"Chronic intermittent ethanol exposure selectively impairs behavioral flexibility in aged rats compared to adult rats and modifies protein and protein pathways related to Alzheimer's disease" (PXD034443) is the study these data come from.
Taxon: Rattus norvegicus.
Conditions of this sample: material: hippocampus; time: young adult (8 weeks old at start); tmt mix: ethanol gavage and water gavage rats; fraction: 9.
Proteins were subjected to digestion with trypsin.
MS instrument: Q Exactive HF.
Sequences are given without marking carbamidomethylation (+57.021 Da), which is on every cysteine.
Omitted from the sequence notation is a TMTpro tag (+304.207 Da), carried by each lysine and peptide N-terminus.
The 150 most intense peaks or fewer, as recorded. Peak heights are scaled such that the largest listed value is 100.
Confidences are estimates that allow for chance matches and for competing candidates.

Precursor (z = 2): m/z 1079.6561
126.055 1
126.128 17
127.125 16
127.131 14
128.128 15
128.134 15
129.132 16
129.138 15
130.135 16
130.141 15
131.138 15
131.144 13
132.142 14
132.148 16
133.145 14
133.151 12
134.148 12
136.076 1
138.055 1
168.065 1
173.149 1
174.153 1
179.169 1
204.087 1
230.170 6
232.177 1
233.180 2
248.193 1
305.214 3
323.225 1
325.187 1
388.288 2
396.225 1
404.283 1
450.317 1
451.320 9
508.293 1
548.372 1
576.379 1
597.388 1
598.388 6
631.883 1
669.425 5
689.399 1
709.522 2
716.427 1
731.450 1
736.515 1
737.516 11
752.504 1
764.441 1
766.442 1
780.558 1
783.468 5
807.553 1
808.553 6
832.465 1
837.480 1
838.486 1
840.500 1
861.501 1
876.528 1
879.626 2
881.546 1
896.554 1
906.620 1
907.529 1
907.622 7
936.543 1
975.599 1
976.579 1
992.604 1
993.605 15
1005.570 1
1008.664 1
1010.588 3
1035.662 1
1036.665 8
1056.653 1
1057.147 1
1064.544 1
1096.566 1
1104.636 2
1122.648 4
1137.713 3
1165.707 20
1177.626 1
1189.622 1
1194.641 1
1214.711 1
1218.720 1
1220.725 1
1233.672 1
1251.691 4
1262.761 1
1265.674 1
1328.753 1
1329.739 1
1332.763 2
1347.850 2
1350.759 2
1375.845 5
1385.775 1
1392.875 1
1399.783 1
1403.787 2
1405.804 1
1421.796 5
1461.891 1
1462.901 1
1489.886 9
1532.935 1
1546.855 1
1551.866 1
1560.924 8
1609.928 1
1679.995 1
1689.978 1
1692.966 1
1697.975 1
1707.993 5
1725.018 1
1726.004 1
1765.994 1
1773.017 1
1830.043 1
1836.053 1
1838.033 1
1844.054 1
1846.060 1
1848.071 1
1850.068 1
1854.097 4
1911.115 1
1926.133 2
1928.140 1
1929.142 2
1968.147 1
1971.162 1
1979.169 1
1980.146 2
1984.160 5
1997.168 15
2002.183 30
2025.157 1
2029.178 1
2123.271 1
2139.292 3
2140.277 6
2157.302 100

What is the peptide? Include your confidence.
KAVEEPLNAFK 99%

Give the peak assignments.
b5 (1165.707) | tag reporter (126.128) | tag reporter (127.125) | tag reporter (130.135) | tag reporter (132.148) | tag reporter (129.132) | tag reporter (128.134) | y6 (993.605) | tag reporter (129.138) | tag reporter (128.128) | tag reporter (130.141) | tag reporter (131.138) | tag reporter (127.131) | tag reporter (132.142) | tag reporter (133.145) | tag reporter (131.144) | tag reporter (134.148) | tag reporter (133.151) | b1 (737.516) | y1 (451.320) | b8 (1489.886) | b9 (1560.924) | b4 (1036.665) | b3 (907.622) | y2 (598.388) | b2 (808.553) | y4 (783.468) | y10 (1421.796) | b7 (1375.845) | b10 (1707.993) | y3 (669.425) | y8 (1251.691) | y7 (1122.648) | intact tag (305.214) | a5 (1137.713) | y9 (1350.759) | a3 (879.626) | y10-H2O (1403.787) | a7 (1347.850) | a1 (709.522) | y7-H2O (1104.636) | b6 (1262.761) | a10 (1679.995) | a4 (1008.664) | y8-H2O (1233.672) | a2 (780.558) | a8 (1461.891) | y6-NH3 (976.579) | y5 (896.554) | y4-NH3 (766.442) | b6++ (631.883) | a9 (1532.935) | int. PLNA (396.225) | b10-H2O (1689.978) | a8 iso1 (1462.901) | int. PLN (325.187)